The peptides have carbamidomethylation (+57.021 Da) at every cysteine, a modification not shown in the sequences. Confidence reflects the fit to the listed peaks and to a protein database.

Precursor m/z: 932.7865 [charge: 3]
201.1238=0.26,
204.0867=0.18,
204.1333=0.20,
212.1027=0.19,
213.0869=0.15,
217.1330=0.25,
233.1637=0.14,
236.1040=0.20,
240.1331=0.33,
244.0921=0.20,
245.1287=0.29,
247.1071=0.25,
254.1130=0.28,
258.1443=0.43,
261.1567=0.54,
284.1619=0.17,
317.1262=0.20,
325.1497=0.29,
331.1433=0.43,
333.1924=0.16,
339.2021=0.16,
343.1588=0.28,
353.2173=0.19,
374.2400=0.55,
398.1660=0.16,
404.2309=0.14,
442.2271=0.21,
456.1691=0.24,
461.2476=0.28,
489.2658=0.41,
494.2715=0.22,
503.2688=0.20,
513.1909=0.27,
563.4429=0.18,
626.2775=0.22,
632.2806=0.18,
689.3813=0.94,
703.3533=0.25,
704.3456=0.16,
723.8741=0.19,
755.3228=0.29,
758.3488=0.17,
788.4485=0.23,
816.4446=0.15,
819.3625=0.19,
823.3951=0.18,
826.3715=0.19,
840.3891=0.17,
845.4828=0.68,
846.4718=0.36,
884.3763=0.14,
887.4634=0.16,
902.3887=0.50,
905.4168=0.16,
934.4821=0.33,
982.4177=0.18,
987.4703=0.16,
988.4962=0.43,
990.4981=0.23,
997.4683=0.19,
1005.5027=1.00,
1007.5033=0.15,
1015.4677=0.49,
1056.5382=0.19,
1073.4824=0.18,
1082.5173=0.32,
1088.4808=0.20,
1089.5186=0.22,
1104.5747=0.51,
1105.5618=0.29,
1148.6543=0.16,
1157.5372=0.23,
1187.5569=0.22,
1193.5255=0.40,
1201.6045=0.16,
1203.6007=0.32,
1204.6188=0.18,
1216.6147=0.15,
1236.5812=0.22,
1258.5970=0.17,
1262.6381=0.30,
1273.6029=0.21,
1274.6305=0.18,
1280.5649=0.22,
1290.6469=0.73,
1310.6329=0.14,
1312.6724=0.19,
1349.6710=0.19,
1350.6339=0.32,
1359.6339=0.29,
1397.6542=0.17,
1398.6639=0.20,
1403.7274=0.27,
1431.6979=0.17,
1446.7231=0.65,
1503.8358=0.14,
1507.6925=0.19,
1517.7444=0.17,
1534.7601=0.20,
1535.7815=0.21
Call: GPDQDIEFIYTAPSSAVCGVSLDIGGK [99%]
Matched intensity: 44%
Backbone bonds with an ion: 19 of 26
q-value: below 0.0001
Precursor neutral mass: 2795.338 Da
Order taken from the database: G1-Q4, Y10-T11, S15-A16, S21-L22, G26-K27
Peak identities:
- 204.1333: y2
- 261.1567: y3
- 374.2400: y4
- 489.2658: y5
- 689.3813: y7
- 788.4485: y8
- 845.4828: y9
- 1005.5027: y10
- 1104.5747: y11
- 1262.6381: y13
- 1349.6710: y14
- 1446.7231: y15
- 723.8741: y15++
- 1517.7444: y16
- 398.1660: b4
- 513.1909: b5
- 626.2775: b6
- 755.3228: b7
- 902.3887: b8
- 1015.4677: b9
- 1350.6339: b12
- 884.3763: b8-H2O
- 997.4683: b9-H2O
- 987.4703: a9
- 1398.6639: prec++
- 240.1331: SAV-H2O internal
- 258.1443: SAV internal
- 317.1262: VCG internal
- 331.1433: AVC internal
- 343.1588: APSS internal
- 442.2271: PSSAV internal
- 456.1691: PDQD internal

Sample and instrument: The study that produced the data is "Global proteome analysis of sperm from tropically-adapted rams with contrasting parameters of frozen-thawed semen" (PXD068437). The sample is from Ovis aries. Washed sperm lysed in urea buffer, acetone-precipitated, reduced with DTT, alkylated with iodoacetamide, trypsin digested, C18 desalted; nano-UHPLC C18 with 170 min gradient, Q Exactive Plus, positive-mode DDA top-20 HCD, technical duplicates. Recorded for this sample: strain: hair sheep. Enzyme used for proteolysis: trypsin. These spectra were measured on Q Exactive Plus.